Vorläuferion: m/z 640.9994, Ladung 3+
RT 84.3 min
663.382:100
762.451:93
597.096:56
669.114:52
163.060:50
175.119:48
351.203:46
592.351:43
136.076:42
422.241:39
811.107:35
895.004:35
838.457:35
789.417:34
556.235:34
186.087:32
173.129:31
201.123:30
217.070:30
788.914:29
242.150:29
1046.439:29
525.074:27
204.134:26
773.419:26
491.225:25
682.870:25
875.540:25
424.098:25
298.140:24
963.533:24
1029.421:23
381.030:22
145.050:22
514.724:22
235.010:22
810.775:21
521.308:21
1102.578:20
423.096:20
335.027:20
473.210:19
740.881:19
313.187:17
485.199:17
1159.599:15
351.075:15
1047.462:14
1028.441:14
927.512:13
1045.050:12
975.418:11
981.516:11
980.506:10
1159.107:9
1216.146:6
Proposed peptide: QTFNPGDTNALVAAVAFGK
Confidence: near certain, 99%
PTMs: none
Chemical formula: C86H133N23O27
Monoisotopic mass: 1919.9741 Da
Error: +1.2 ppm
Share of listed intensity explained: 37%
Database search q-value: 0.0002
Species: Mus musculus
Order not fixed by the main ion series: Q1-N4, P5-N9, G18-K19
Marked peaks:
204.134 → y2
351.203 → y3
422.241 → y4
521.308 → y5
592.351 → y6
663.382 → y7
762.451 → y8
875.540 → y9
491.225 → b4
975.418 → b9
473.210 → b4-H2O
1028.441 → b10-H2O
1029.421 → b10-NH3
242.150 → int(VAA)
313.187 → int(AAVA)
485.199 → int(PGDTN)
556.235 → int(PGDTNA)

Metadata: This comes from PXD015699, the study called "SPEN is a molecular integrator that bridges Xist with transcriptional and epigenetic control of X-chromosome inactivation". Taxonomy: Mus musculus. Sample conditions: material: nuclear extract; extract: GFP-trap immunoprecipitate. Digestion of the proteins employed trypsin. Instrument: Q Exactive HF-X; fragmentation: HCD.